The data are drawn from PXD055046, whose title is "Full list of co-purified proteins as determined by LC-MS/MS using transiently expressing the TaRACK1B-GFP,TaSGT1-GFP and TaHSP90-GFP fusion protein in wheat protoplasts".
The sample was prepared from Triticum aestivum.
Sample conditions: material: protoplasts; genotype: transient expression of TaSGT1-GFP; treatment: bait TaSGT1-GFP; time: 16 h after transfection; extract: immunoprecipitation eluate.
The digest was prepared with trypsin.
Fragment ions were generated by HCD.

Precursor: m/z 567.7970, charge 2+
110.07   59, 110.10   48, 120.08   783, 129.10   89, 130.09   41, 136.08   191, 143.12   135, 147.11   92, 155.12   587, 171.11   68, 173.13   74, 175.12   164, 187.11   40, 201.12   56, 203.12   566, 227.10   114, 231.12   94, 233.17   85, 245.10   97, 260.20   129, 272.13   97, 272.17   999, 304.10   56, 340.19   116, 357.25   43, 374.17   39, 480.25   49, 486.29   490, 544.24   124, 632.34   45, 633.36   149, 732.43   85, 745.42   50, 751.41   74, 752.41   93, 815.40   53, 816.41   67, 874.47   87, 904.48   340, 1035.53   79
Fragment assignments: y1 = 147.11, y2 = 260.20, y4 = 486.29, y5 = 633.36, y6 = 732.43, y8 = 904.48, y9 = 1035.53, b2 = 231.12, y1-H2O = 129.10, y1-NH3 = 130.09, a2 = 203.12, internal-PE = 227.10, internal-MGD = 304.10, internal-PEL = 340.19, internal-FPE = 374.17, imm. F = 120.08
Best hit: VMGDVFPELK
Assignment confidence: almost certain, 99%
Formula: C52H83N11O15S
Monoisotopic mass: 1133.5791 Da
Backbone bonds with an ion: 7 of 9
Observed mass: 1133.579 Da
Order taken from the database: G3-D4, P7-E8